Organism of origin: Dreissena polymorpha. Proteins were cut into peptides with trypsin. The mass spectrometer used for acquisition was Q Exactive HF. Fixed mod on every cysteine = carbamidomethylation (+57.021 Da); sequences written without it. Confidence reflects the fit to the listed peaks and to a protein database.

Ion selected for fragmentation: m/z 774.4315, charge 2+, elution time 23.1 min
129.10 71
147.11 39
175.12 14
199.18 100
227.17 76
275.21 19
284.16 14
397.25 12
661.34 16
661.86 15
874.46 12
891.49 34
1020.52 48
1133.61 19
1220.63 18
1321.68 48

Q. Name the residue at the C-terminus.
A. Lysine, K.

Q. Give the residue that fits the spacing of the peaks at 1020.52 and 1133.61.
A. Between the peaks lies a gap of 113.09, matching leucine or isoleucine (L/I), for which the residue mass is 113.08.

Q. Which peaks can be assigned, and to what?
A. y1+ (147.11) | y2+ (275.21) | y7+ (891.49) | y8+ (1020.52) | y9+ (1133.61) | y10+ (1220.63) | y11+ (1321.68) | y11++ (661.34) | b2+ (227.17) | y1-H2O+ (129.10) | y7-NH3+ (874.46) | b4-H2O+ (397.25) | a2+ (199.18)

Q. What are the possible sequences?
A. ILTSIETKEEEKK
Confidence: near certain, 99%
Competing matches: none close

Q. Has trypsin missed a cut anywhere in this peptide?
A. Cleavage was missed after K8 and K12, for a total of 2.

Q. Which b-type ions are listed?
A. b2.

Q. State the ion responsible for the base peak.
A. The ion a2+ accounts for m/z 199.18: the first 2 residues (IL), charge 1+, minus CO.

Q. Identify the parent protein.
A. 14-3-3 protein epsilon (DPMN_015430, A0A9D4NB14), residues 62 to 74.